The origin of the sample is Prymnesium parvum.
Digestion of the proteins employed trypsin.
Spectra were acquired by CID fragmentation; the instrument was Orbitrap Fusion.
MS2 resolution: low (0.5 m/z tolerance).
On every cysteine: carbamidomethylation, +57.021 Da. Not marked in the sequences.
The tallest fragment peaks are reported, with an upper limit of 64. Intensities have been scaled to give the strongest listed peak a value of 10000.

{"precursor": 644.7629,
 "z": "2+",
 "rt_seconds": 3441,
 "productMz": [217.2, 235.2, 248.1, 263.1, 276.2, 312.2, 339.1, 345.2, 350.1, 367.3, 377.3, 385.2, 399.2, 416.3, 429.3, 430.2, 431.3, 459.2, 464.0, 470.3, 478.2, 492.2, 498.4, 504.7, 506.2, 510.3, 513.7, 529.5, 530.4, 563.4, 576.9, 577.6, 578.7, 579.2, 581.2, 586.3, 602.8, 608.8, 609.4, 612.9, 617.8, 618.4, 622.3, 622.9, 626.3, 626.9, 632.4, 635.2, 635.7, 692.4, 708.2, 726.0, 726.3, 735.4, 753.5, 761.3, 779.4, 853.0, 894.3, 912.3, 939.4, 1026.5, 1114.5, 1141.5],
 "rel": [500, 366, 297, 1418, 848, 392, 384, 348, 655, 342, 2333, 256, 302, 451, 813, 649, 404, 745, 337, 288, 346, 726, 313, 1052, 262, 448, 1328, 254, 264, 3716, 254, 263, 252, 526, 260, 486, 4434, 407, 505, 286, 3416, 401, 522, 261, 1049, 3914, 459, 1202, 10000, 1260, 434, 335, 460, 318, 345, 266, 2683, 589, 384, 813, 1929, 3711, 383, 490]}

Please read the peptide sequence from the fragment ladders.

Taking the precursor at m/z 644.7629 with its charge of 2+, we get a neutral mass of 1287.511 Da.

y ions: C-terminus first, starting mass water plus a proton (19.018):
y2 276.2: +257.2 = possibly A + W, or C(+57.02) + P, or E + K/Q, or R + T (order not shown)
y3 377.3: +101.1 = T
y4 563.4: +186.1 = W
y5 692.4: +129.0 = E
y6 779.4: +87.0 = S
y7 939.4: +160.0 = C(+57.02)
y8 1026.5: +87.1 = S
y9 1141.5: +115.0 = D
Remainder from the last y ion to MH+: 147.0 = F

b series, read from the N-terminus, starting from a proton (1.007):
b2 263.1: +262.1 = possibly D + F, or D + M(+15.99), or M + M, or V + Y (order not shown)
b3 350.1: +87.0 = S
b4 510.3: +160.2 = C(+57.02)
b6 726.3: +216.0 = possibly D + T, or E + S (order not shown)
b7 912.3: +186.0 = W
b9 1114.5: +202.2 = possibly A + M, or D + S, or T + T (order not shown)
From the end of the b ladder to the whole peptide (MH+, less water): 156.0 = R

Across the two ladders, b 1114.5 to the complement of y 276.2: 101.2 = T

Calculated mass 1287.519 Da; matched peptide FDSCSEWTTR.

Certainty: 99%
Fragment annotation: 235.2 (a2), 263.1 (b2), 276.2 (y2), 350.1 (b3), 377.3 (y3), 470.3 (y7++), 492.2 (b4-H2O), 504.7 (y8-H2O++), 510.3 (b4), 513.7 (y8++), 563.4 (y4), 579.2 (b5-H2O), 635.7 (prec-H2O++), 692.4 (y5), 708.2 (b6-H2O), 726.3 (b6), 761.3 (y6-H2O), 779.4 (y6), 894.3 (b7-H2O), 912.3 (b7), 939.4 (y7), 1026.5 (y8), 1114.5 (b9), 1141.5 (y9)